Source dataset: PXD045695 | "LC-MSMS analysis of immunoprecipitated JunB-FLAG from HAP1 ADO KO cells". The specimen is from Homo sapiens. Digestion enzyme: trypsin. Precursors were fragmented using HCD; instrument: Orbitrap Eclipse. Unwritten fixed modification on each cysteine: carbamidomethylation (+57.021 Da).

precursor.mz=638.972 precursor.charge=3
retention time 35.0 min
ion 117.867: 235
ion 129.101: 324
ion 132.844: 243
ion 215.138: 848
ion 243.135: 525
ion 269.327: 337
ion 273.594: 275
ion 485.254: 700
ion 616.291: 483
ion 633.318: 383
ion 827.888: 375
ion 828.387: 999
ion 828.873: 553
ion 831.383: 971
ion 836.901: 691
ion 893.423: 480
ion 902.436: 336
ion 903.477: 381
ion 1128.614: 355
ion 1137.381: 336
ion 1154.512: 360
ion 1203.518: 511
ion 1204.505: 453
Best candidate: LEQNVKNEESQMFYR
Certainty: very likely, 90%
PTMs: none
Chemical formula: C82H127N23O28S
Monoisotopic mass: 1913.8942 Da
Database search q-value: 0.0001
Protein match: FAST kinase domain-containing protein 3, mitochondrial (FASTKD3, Q14CZ7)
Taxon: Homo sapiens
Annotation:
ion 117.867: 235 (unknown)
ion 129.101: 324 (unknown)
ion 132.844: 243 (unknown)
ion 215.138: 848 (a2)
ion 243.135: 525 (b2)
ion 269.327: 337 (unknown)
ion 273.594: 275 (unknown)
ion 485.254: 700 (y3)
ion 616.291: 483 (y4)
ion 633.318: 383 (unknown)
ion 827.888: 375 (y13-H2O^2+)
ion 828.387: 999 (y13-NH3^2+)
ion 828.873: 553 (unknown)
ion 831.383: 971 (y6)
ion 836.901: 691 (y13^2+)
ion 893.423: 480 (unknown)
ion 902.436: 336 (unknown)
ion 903.477: 381 (unknown)
ion 1128.614: 355 (unknown)
ion 1137.381: 336 (unknown)
ion 1154.512: 360 (unknown)
ion 1203.518: 511 (y9)
ion 1204.505: 453 (unknown)